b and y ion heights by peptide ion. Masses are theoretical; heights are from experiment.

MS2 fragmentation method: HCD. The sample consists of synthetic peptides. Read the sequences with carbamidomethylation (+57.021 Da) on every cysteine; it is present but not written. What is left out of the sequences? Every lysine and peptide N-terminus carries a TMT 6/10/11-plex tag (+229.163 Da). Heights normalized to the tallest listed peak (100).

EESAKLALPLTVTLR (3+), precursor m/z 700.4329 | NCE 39
| 175.119 | 78 | y1
| 288.203 | 8 | y2
| 295.187 | 2 | y5++
| 359.213 | 25 | b1
| 389.251 | 6 | y3
| 488.255 | 15 | b2
| 488.319 | 9 | y4
| 502.295 | 38 | b5++
| 558.837 | 51 | b6++
| 575.287 | 18 | b3
| 589.367 | 12 | y5
| 594.355 | 100 | b7++
| 646.325 | 13 | b4
| 650.897 | 96 | b8++
| 699.424 | 9 | b9++
| 702.451 | 6 | y6
| 727.487 | 5 | y11++
| 755.966 | 17 | b10++
| 763.006 | 4 | y12++
| 799.504 | 67 | y7
| 806.522 | 14 | y13++
| 871.043 | 4 | y14++
| 912.588 | 17 | y8
| 963.090 | 8 | b14++
| 983.625 | 30 | y9
| 1003.582 | 7 | b5
| 1096.709 | 18 | y10
| 1116.667 | 9 | b6
| 1187.704 | 8 | b7
| 1300.788 | 7 | b8

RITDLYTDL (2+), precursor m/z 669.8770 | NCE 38
| 132.102 | 6 | y1
| 247.129 | 12 | y2
| 348.177 | 3 | y3
| 358.219 | 100 | b4++
| 386.271 | 4 | b1
| 414.761 | 20 | b5++
| 496.292 | 24 | b6++
| 546.816 | 10 | b7++
| 600.403 | 1 | b3
| 604.330 | 46 | b8++
| 715.430 | 22 | b4
| 828.514 | 10 | b5
| 991.577 | 6 | b6
| 1092.625 | 1 | b7
| 1207.652 | 3 | b8

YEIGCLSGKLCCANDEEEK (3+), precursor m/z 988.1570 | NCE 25
| 376.276 | 24 | y1
| 393.234 | 13 | b1
| 505.318 | 12 | y2
| 522.276 | 26 | b2
| 634.361 | 15 | y3
| 635.360 | 21 | b3
| 692.382 | 4 | b4
| 733.908 | 21 | b9++
| 763.404 | 49 | y4
| 790.450 | 24 | b10++
| 852.412 | 6 | b5
| 870.465 | 19 | b11++
| 878.430 | 7 | y5
| 927.461 | 9 | y11++
| 950.480 | 17 | b12++
| 965.496 | 17 | b6
| 992.473 | 7 | y6
| 999.487 | 22 | y13++
| 1043.020 | 13 | b14++
| 1052.528 | 7 | b7
| 1056.029 | 11 | y14++
| 1063.510 | 10 | y7
| 1100.534 | 100 | b15++
| 1136.045 | 12 | y15++
| 1164.555 | 46 | y16++
| 1165.055 | 51 | b16++
| 1221.097 | 34 | y17++
| 1223.541 | 14 | y8
| 1229.576 | 20 | b17++
| 1285.619 | 23 | y18++
| 1294.098 | 28 | b18++
| 1383.572 | 9 | y9
| 1496.656 | 9 | y10

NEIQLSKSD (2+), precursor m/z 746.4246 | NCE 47
| 344.213 | 49 | b1
| 473.256 | 100 | b2
| 578.335 | 8 | y3
| 586.340 | 34 | b3
| 665.367 | 13 | y4
| 714.398 | 36 | b4
| 778.451 | 8 | y5
| 827.482 | 6 | b5
| 906.509 | 4 | y6
| 914.514 | 3 | b6

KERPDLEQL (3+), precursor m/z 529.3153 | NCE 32
| 132.102 | 39 | y1
| 260.160 | 11 | y2
| 294.218 | 4 | b1++
| 358.739 | 11 | b2++
| 436.790 | 11 | b3++
| 502.287 | 1 | y4
| 542.829 | 60 | b5++
| 599.371 | 13 | b6++
| 663.893 | 100 | b7++
| 727.922 | 44 | b8++

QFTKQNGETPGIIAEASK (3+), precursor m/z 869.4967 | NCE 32
| 358.229 | 17 | b1
| 376.276 | 18 | y1
| 463.308 | 31 | y2
| 482.305 | 9 | b4++
| 505.297 | 5 | b2
| 534.345 | 39 | y3
| 546.334 | 9 | b5++
| 557.837 | 24 | y9++
| 603.356 | 15 | b6++
| 606.345 | 5 | b3
| 608.361 | 4 | y10++
| 631.867 | 8 | b7++
| 663.387 | 36 | y4
| 696.388 | 64 | b8++
| 734.425 | 62 | y5
| 746.912 | 100 | b9++
| 795.438 | 3 | b10++
| 823.949 | 41 | b11++
| 847.509 | 50 | y6
| 880.491 | 57 | b12++
| 937.033 | 24 | b13++
| 960.593 | 6 | y7
| 963.603 | 2 | b4
| 972.551 | 12 | b14++
| 1001.073 | 1 | y15++
| 1017.614 | 8 | y8
| 1037.073 | 10 | b15++
| 1051.597 | 3 | y16++
| 1072.591 | 3 | b16++
| 1114.667 | 36 | y9
| 1116.107 | 2 | b17++
| 1125.131 | 6 | y17++
| 1205.704 | 2 | b6
| 1215.715 | 7 | y10
| 1391.768 | 5 | b8
| 1401.779 | 3 | y12
| 1492.816 | 5 | b9

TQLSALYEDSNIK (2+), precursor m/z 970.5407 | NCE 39
| 331.218 | 53 | b1
| 376.276 | 100 | y1
| 459.276 | 92 | b2
| 489.360 | 37 | y2
| 572.361 | 52 | b3
| 603.403 | 15 | y3
| 659.393 | 57 | b4
| 690.435 | 63 | y4
| 730.430 | 64 | b5
| 805.462 | 19 | y5
| 843.514 | 44 | b6
| 934.504 | 14 | y6
| 1006.577 | 13 | b7
| 1097.568 | 17 | y7
| 1135.620 | 9 | b8
| 1210.652 | 10 | y8
| 1250.647 | 17 | b9
| 1281.689 | 8 | y9
| 1337.679 | 4 | b10
| 1368.721 | 10 | y10
| 1451.722 | 6 | b11
| 1481.805 | 4 | y11
| 1564.806 | 3 | b12
| 1609.864 | 1 | y12